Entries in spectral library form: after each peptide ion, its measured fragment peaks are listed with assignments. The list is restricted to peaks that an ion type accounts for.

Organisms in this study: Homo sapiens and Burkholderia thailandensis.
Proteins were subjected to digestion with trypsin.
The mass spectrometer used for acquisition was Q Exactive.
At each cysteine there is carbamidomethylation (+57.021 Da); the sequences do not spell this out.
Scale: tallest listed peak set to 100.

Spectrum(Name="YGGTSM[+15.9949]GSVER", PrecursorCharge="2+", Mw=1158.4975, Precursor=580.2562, mz=np.array([131.082, 136.076, 159.077, 175.119, 193.097, 216.098, 221.092, 235.074, 278.113, 304.162, 347.662, 351.166, 361.151, 379.162, 382.173, 391.180, 403.230, 432.695, 441.704, 448.182, 461.208, 489.719, 490.214, 490.265, 547.284, 571.250, 630.321, 694.318, 717.352, 781.350, 818.405, 875.424, 882.395, 932.445, 939.423, 978.426, 996.442]), I=np.array([4, 100, 3, 23, 13, 4, 30, 2, 14, 8, 4, 5, 7, 5, 3, 10, 8, 5, 3, 4, 20, 12, 4, 5, 47, 9, 15, 20, 26, 34, 6, 12, 9, 22, 15, 4, 30]), assignment=["GT-CO internal", "immonium Y", "GT internal", "y1", "a2", "GGT internal", "b2", "SM[+15.9949] internal", "b3", "y2", "y6²⁺", "a4", "b4-H2O", "b4", "y7-H2O²⁺", "y7²⁺", "y3", "y8-H2O²⁺", "y8²⁺", "b5-H2O", "y9-H2O²⁺", "y10-H2O²⁺", "y10-NH3²⁺", "y4", "y5", "p-H2O²⁺", "y6-CH4SO", "y6", "y7-CH4SO", "y7", "y8-CH4SO", "y9-CH4SO", "y8", "y10-CH4SO", "y9", "y10-H2O", "y10"])
Probability correct: 99%

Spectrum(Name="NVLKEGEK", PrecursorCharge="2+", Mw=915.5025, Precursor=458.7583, mz=np.array([102.056, 129.103, 130.086, 147.113, 185.165, 186.124, 197.093, 213.160, 214.119, 242.188, 258.145, 316.114, 327.202, 333.177, 352.205, 401.735, 444.209, 450.244, 462.219, 572.304, 590.315, 685.386, 703.399, 802.465]), I=np.array([4, 35, 11, 22, 6, 100, 2, 12, 30, 3, 3, 2, 7, 13, 4, 7, 9, 10, 20, 6, 21, 6, 77, 3]), assignment=["immonium E", "y1-H2O", "y1-NH3", "y1", "VL-CO internal", "a2", "b2-NH3", "VL internal", "b2", "LK internal", "y2-H2O", "EGE internal", "b3", "y3", "y6²⁺", "y7²⁺", "y4-H2O", "p-NH3²⁺", "y4", "y5-H2O", "y5", "y6-H2O", "y6", "y7"])
Probability correct: 99%